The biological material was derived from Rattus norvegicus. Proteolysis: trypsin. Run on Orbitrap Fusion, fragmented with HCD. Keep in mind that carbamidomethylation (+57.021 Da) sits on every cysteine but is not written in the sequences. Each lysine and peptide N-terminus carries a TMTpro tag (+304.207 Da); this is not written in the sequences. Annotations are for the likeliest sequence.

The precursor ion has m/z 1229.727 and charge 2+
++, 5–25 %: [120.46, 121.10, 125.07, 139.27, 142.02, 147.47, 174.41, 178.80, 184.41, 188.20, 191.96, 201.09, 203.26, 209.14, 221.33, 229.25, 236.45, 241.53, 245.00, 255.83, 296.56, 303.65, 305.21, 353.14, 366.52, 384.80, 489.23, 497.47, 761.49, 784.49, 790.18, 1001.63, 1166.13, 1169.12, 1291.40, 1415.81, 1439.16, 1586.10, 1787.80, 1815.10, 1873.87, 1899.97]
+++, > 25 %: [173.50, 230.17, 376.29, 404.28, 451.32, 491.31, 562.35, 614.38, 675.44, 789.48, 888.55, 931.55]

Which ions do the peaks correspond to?
| m/z | ion |
|---|---|
| 451.32 | y1+ |
| 614.38 | y2+ |
| 784.49 | y4+ |
| 931.55 | y5+ |
| 404.28 | b1+ |
| 491.31 | b2+ |
| 562.35 | b3+ |
| 675.44 | b4+ |
| 789.48 | b5+ |
| 888.55 | b6+ |
| 1001.63 | b7+ |
| 376.29 | a1+ |
| 761.49 | a5+ |
| 305.21 | tag ion |

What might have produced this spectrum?
VSALNVLQDLGLFGLYK [confident, 99%]